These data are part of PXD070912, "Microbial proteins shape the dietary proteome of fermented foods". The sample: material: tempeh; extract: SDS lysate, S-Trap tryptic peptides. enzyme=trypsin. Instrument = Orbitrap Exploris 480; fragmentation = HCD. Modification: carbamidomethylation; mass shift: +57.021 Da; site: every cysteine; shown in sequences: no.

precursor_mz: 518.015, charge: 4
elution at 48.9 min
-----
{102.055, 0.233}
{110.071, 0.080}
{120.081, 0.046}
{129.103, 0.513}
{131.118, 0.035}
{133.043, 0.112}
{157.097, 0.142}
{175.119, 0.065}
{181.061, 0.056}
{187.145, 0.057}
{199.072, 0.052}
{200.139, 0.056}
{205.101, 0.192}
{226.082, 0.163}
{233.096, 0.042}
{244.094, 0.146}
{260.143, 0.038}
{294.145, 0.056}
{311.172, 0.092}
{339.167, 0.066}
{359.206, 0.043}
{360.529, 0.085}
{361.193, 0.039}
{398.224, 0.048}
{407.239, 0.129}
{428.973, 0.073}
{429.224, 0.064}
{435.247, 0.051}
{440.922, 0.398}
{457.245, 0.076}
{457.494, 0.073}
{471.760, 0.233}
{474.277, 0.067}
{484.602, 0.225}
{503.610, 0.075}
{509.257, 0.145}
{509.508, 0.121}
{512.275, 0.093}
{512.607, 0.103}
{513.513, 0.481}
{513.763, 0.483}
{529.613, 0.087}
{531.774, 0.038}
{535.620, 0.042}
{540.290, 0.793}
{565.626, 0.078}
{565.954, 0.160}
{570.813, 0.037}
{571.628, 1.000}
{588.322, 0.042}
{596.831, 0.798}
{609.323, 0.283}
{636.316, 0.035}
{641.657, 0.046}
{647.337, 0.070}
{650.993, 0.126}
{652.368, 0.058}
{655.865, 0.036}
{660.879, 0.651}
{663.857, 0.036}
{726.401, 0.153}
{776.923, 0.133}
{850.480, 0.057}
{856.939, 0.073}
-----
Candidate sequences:
  ENICTMKLHENIARPSR [confident, 99%]
Chemical formula: C85H145N29O27S2
Share of listed intensity explained: 76%
Neutral mass: 2068.031 Da
Specificity: one end was not made by the enzyme
Residues whose order the peaks leave open: N11-R14, P15-S16
Labelled peaks: y14^3+ = 571.63; y10^2+ = 596.83; y9^2+ = 540.29; y11^2+ = 660.88; p-NH3^4+ = 513.76; p-H2O^4+ = 513.51; y11^3+ = 440.92; y15^3+ = 609.32; y8^2+ = 471.76; a1 = 102.06; y12^3+ = 484.60; TM-CO internal = 205.10; b2-H2O = 226.08; y12^2+ = 726.40; b2 = 244.09; y13^2+ = 776.92; y7^2+ = 407.24; imm. C(cam) = 133.04; y9^3+ = 360.53; imm. H = 110.07; y15^4+ = 457.25; y14^4+ = 428.97; y15^4+ M+1 = 457.49; y14^2+ = 856.94; y16^3+ = 647.34; TMKL internal = 474.28; b3-H2O = 339.17; y1 = 175.12; y14^4+ M+1 = 429.22; y11-NH3^2+ = 652.37; y10^3+ = 398.22; y3 = 359.21; TM internal = 233.10; y10-NH3^2+ = 588.32; TMK internal = 361.19; MK internal = 260.14; y9-NH3^2+ = 531.77